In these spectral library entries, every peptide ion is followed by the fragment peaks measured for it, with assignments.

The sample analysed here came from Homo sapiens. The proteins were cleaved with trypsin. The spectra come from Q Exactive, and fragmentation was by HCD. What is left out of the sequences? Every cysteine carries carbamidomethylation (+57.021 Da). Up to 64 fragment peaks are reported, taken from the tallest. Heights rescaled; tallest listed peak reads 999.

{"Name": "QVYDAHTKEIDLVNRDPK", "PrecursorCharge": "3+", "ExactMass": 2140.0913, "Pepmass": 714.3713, "ms2": {"101.071": [29, "a1"],"101.107": [27, "imm. K"],"104.549": 23,"110.071": [65, "imm. H"],"129.102": [201, "y1-H2O"],"130.086": [29, "y1-NH3"],"136.075": [73, "imm. Y"],"147.112": [127, "y1"],"182.129": 91,"183.113": 133,"200.139": [239, "a2"],"210.123": [68, "b2-H2O"],"226.155": [147, "y2-H2O"],"228.134": [76, "b2"],"244.165": [999, "y2"],"279.097": [27, "int YD"],"488.214": [51, "b4-H2O"],"489.194": [32, "b4-NH3"],"527.751": [23, "b9-H2O^2+"],"528.245": [24, "b9-NH3^2+"],"559.249": [25, "b5-H2O"],"598.329": 127,"629.335": [65, "y5"],"642.300": [28, "b11-NH3^2+"],"661.344": 41,"669.298": 26,"696.864": 72,"697.294": [41, "b6-NH3"],"702.694": 24,"708.365": [76, "p-H2O^3+"],"708.698": [132, "p-NH3^3+"],"728.403": [68, "y6"],"754.380": 25,"782.923": [40, "y13^2+"],"798.340": [25, "b7-NH3"],"801.408": 53,"818.443": [55, "y14^2+"],"826.441": 40,"826.904": 27,"835.908": 119,"841.487": [86, "y7"],"871.450": 86,"875.955": [51, "y15^2+"],"885.442": 26,"904.970": 37,"931.462": 31,"931.955": 125,"940.466": [284, "b16-H2O^2+"],"940.961": [712, "b16-NH3^2+"],"948.480": [38, "y16-H2O^2+"],"949.472": [171, "b16^2+"],"955.482": 54,"956.511": [81, "y8"],"957.489": [205, "y16^2+"],"1007.523": 24,"1069.599": [37, "y9"],"1083.575": 56,"1184.624": 88,"1198.641": [46, "y10"],"1283.593": [40, "b11-NH3"],"1321.684": 46,"1326.733": [28, "y11"],"1392.725": 36,"1670.812": 34}}
How sure: firm

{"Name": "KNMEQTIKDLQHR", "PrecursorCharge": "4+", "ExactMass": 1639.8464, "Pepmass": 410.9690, "ms2": {"101.071": [244, "imm. Q"],"101.107": [48, "a1"],"102.055": [238, "imm. E"],"104.053": [166, "imm. M"],"110.071": [156, "imm. H"],"120.081": 85,"129.066": 64,"129.102": 999,"136.075": 116,"139.086": 49,"156.592": [70, "y2^2+"],"170.092": 136,"175.119": [447, "y1"],"187.144": 245,"201.123": 77,"209.092": 56,"218.096": [100, "int NM-CO"],"226.118": [195, "b2-NH3"],"229.064": 63,"240.098": 54,"243.145": [57, "b2"],"246.090": [79, "int NM"],"249.159": 90,"259.645": 57,"277.164": [91, "y4^2+"],"286.188": 50,"312.177": [509, "y2"],"334.676": [53, "y5^2+"],"341.145": 51,"356.175": [64, "b3-H2O"],"357.157": [119, "b3-NH3"],"374.185": [129, "b3"],"374.543": 61,"390.211": [187, "y6-NH3^2+"],"398.724": [404, "y6^2+"],"402.458": 62,"402.705": 49,"423.208": [155, "b7^2+"],"440.235": [267, "y3"],"455.265": [118, "y7^2+"],"486.198": [82, "b4-NH3"],"503.227": [138, "b4"],"505.789": [145, "y8^2+"],"520.253": 148,"536.293": [55, "y4-NH3"],"544.775": [56, "b9^2+"],"545.306": 185,"552.303": 71,"552.798": 50,"553.320": [333, "y4"],"560.814": [81, "y9-H2O^2+"],"561.306": [238, "y9-NH3^2+"],"569.820": [51, "y9^2+"],"608.309": 68,"616.821": 145,"625.334": [122, "y10-H2O^2+"],"634.341": [86, "y10^2+"],"651.320": [151, "y5-NH3"],"668.346": [716, "y5"],"699.860": [50, "y11^2+"],"704.852": 65,"779.413": [77, "y6-NH3"],"796.440": [437, "y6"],"909.526": [72, "y7"]}}
How sure: firm

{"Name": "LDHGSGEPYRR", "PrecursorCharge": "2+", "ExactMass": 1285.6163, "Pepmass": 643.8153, "ms2": {"110.071": [88, "imm. H"],"112.087": [26, "imm. R-NH3"],"129.102": 65,"147.112": 22,"157.108": [14, "y1-H2O"],"159.113": 16,"160.949": 14,"175.119": [161, "y1"],"195.087": [26, "int HG"],"227.113": 70,"244.140": 51,"260.196": 13,"348.166": [18, "b3-H2O"],"366.177": [47, "b3"],"384.150": 24,"412.711": 18,"423.198": [19, "b4"],"451.708": 19,"461.229": [23, "y8^2+"],"468.182": 24,"486.229": 21,"499.744": 18,"503.260": 20,"512.243": 14,"515.245": 17,"520.753": [41, "y9-H2O^2+"],"521.246": [127, "y9-NH3^2+"],"522.268": 18,"529.758": [999, "y9^2+"],"545.338": 16,"574.310": [23, "y4-NH3"],"578.760": [23, "y10-NH3^2+"],"587.273": [27, "y10^2+"],"591.336": [73, "y4"],"604.298": 21,"615.329": 13,"625.332": 18,"625.800": 15,"626.305": 51,"626.798": 16,"628.324": 15,"634.333": 24,"634.808": [113, "p-H2O^2+"],"635.304": [152, "p-NH3^2+"],"637.644": 15,"637.974": 13,"661.350": 17,"696.292": [54, "b7"],"747.339": 14,"755.417": 16,"760.370": [15, "y6-NH3"],"765.351": 16,"783.409": 41,"847.405": [24, "y7-NH3"],"861.423": 29,"864.431": [23, "y7"],"874.433": 20,"884.400": 33,"902.411": 21,"904.425": [62, "y8-NH3"],"921.452": [45, "y8"],"1042.525": 105,"1112.508": [43, "b10"],"1130.519": 31}}
How sure: firm

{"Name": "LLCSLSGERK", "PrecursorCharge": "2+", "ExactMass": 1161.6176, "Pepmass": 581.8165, "ms2": {"102.055": [29, "imm. E"],"104.048": 40,"110.071": 161,"120.081": 53,"129.102": [213, "y1-H2O"],"130.086": [55, "y1-NH3"],"131.118": 31,"133.043": [245, "imm. C(cam)"],"136.076": 38,"147.113": [75, "y1"],"157.060": 29,"175.119": 82,"195.076": 23,"199.180": [530, "a2"],"213.087": 23,"220.074": [35, "int CS-CO"],"227.175": [181, "b2"],"230.059": [25, "int CS-H2O"],"241.081": 26,"248.070": [54, "int CS"],"274.122": [28, "int LC"],"284.172": 35,"285.191": 25,"296.196": 27,"303.214": [56, "y2"],"343.143": [64, "int LCS-H2O"],"361.153": [50, "int LCS"],"387.206": [67, "b3"],"391.716": 43,"448.215": 45,"456.228": [39, "b4-H2O"],"459.725": [40, "y8-H2O^2+"],"460.218": [54, "y8-NH3^2+"],"468.731": [357, "y8^2+"],"474.236": [23, "b4"],"482.309": 24,"489.277": [130, "y4"],"525.273": [168, "y9^2+"],"525.314": 23,"559.283": [25, "y5-NH3"],"561.301": 28,"574.330": 33,"576.309": [368, "y5"],"640.376": 38,"645.366": 63,"648.330": 62,"672.379": 34,"689.393": [214, "y6"],"694.339": 33,"758.414": [39, "y7-H2O"],"776.424": [544, "y7"],"782.423": 43,"790.346": 32,"792.421": 33,"808.359": 129,"853.464": 31,"863.443": 24,"866.361": 34,"918.443": [53, "y8-H2O"],"919.428": [75, "y8-NH3"],"936.454": [999, "y8"],"976.530": 23,"1034.531": 24,"1049.542": [89, "y9"]}}
How sure: firm

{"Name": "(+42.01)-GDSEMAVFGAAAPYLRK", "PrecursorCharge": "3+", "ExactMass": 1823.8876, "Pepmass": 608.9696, "ms2": {"100.039": [146, "b1"],"102.055": [59, "imm. E"],"104.053": [56, "imm. M"],"120.081": [286, "imm. F"],"143.118": [135, "int AV-CO"],"157.060": 55,"171.112": [61, "int AV"],"175.071": 81,"175.090": [85, "int MA-CO"],"185.055": 183,"189.087": [68, "int SE-CO"],"199.071": [290, "int SE-H2O"],"200.103": [57, "int GAA"],"203.085": [293, "int MA"],"205.097": [83, "int FG"],"215.066": [286, "b2"],"217.082": [147, "int SE"],"219.149": 108,"256.092": 43,"261.090": [57, "int EM"],"271.140": [64, "int GAAA"],"274.103": [193, "a3"],"276.134": [116, "int FGA"],"284.087": [586, "b3-H2O"],"302.098": [202, "b3"],"302.152": [205, "int MAV"],"304.165": [58, "int VFG"],"314.097": 91,"332.126": [104, "int EMA"],"338.710": [164, "y5^2+"],"347.171": [83, "int FGAA"],"348.121": [68, "int SEM"],"374.229": [52, "y6^2+"],"375.201": [46, "int AVFG"],"385.134": 66,"395.119": 48,"413.129": [372, "b4-H2O"],"418.207": 72,"418.243": 46,"419.158": [56, "int SEMA"],"431.140": [189, "b4"],"446.238": 45,"473.776": [101, "y9^2+"],"544.170": [51, "b5-H2O"],"547.310": [302, "y10^2+"],"562.179": [63, "b5"],"579.362": [55, "y4"],"596.844": [103, "y11^2+"],"615.204": [76, "b6-H2O"],"619.352": 55,"632.362": [92, "y12^2+"],"659.385": [69, "y5-NH3"],"676.412": [999, "y5"],"690.391": 46,"697.882": [102, "y13^2+"],"698.382": [106, "y13^2+ isotope"],"714.277": [55, "b7-H2O"],"747.449": [466, "y6"],"818.488": [483, "y7"],"889.522": [235, "y8"],"946.544": [854, "y9"],"965.516": 75,"1093.612": [759, "y10"],"1192.680": [106, "y11"]}}
How sure: firm